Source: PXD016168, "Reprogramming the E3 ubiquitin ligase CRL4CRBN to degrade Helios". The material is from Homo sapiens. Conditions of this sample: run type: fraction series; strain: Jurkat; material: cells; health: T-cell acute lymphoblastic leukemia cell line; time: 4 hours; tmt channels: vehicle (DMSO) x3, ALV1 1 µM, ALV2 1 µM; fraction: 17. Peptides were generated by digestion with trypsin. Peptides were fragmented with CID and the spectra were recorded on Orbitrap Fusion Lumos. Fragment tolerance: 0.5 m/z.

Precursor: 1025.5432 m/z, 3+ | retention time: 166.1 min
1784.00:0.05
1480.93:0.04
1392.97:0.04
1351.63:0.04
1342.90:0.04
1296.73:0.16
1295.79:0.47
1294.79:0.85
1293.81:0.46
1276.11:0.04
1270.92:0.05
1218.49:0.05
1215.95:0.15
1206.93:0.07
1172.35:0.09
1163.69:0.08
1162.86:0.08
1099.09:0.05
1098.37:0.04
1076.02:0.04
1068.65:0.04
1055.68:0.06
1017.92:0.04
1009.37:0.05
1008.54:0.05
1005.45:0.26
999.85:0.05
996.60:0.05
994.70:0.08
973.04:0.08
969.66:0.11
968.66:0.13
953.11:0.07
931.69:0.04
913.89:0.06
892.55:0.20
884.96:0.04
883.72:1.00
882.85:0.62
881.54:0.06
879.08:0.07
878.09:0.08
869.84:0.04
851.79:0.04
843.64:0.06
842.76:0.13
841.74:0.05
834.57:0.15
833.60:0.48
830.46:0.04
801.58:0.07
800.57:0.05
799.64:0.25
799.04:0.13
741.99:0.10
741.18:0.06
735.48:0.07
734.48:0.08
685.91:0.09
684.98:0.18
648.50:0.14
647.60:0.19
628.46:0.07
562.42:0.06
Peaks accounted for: 647.60 -> y4 or y10^2+, 734.48 -> y5, 830.46 -> b6, 881.54 -> y6, 882.85 -> b15-H2O^2+, 968.66 -> y7, 1293.81 -> y10, 1392.97 -> y11, 1480.93 -> b12
Top hit: [TMT6plex]-AM[Oxidation]IPGDHSSIIIDSVPEVSFSPSSK[TMT6plex], 90%
Modified residues: a TMT 6/10/11-plex tag on the N-terminus, oxidation on M2 and a TMT 6/10/11-plex tag on K25
Monoisotopic mass: 3073.6047 Da
Cleavages seen: 7 of 24
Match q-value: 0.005
Species: Homo sapiens
Observed mass: 3073.608 Da
Order taken from the database: A1-D6, H7-I12, D13-S14, P16-V18, S21-K25